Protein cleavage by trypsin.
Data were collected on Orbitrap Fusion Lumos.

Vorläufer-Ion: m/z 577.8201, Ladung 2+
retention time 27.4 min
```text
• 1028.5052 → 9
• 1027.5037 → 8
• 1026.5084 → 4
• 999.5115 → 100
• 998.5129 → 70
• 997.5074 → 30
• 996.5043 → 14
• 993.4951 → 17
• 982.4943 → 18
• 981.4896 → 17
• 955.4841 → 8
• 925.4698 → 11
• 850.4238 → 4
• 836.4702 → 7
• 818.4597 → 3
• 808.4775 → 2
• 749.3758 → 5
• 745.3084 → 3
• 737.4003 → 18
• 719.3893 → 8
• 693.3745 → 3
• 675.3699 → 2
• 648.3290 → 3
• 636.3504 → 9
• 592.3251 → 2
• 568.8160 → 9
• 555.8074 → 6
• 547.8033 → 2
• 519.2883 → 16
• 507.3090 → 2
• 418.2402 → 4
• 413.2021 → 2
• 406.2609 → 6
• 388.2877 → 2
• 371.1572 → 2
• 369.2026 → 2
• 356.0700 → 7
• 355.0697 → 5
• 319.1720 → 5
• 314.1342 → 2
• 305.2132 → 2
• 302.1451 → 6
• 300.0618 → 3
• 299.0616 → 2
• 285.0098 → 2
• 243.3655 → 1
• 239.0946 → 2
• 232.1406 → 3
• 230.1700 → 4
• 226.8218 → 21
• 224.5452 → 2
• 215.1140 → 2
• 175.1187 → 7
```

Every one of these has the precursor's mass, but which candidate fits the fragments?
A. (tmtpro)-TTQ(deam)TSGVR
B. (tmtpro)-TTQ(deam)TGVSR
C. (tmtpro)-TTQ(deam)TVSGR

Final answer: C, (tmtpro)-TTQ(deam)TVSGR. b and y ions with a match: 9 for A, 9 for B and 12 for C.

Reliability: 0.99
What each peak is: y1 175.1187; y2-NH3 215.1140; y2 232.1406; y3-NH3 302.1451; whole tag 305.2132; y3 319.1720; b1 406.2609; y4 418.2402; b2 507.3090; y5 519.2883; parent-H2O²⁺ 568.8160; b3 636.3504; y6 648.3290; b4-H2O 719.3893; b4 737.4003; y7 749.3758; a5 808.4775; b5-H2O 818.4597; b5 836.4702